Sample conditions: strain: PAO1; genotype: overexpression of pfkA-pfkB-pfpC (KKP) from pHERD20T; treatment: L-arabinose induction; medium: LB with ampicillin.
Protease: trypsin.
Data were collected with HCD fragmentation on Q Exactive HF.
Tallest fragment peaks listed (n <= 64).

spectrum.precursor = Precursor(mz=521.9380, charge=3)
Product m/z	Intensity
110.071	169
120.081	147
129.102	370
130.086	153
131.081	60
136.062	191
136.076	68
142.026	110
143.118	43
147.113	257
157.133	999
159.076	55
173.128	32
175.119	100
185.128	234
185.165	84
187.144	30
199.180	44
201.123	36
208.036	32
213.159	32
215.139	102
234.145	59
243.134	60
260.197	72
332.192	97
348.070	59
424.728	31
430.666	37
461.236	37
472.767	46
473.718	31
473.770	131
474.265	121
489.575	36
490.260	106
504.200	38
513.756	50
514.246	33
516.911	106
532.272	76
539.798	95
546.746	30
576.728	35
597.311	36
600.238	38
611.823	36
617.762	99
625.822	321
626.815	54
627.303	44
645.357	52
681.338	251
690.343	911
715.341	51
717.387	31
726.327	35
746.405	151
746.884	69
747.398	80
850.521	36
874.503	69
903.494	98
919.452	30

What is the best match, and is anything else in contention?
- AIEGN[Deamidated]GFKTLAEGQK (prob. 99%)

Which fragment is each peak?
  120.081 imm F
  129.102 y1-H2O
  130.086 y1-NH3
  147.113 y1
  157.133 a2
  185.128 b2
  187.144 int TL-CO
  215.139 int TL
  243.134 int IE
  332.192 y3
  461.236 y4
  532.272 y5
  539.798 y10(2+)
  597.311 y11(2+)
  625.822 y12(2+)
  645.357 y6
  681.338 y13-H2O(2+)
  690.343 y13(2+)
  746.405 y7
  746.884 y14(2+)
  874.503 y8
  919.452 b9

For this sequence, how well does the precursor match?
Using the theoretical m/z of 521.9386, one obtains an error of -1.2 ppm.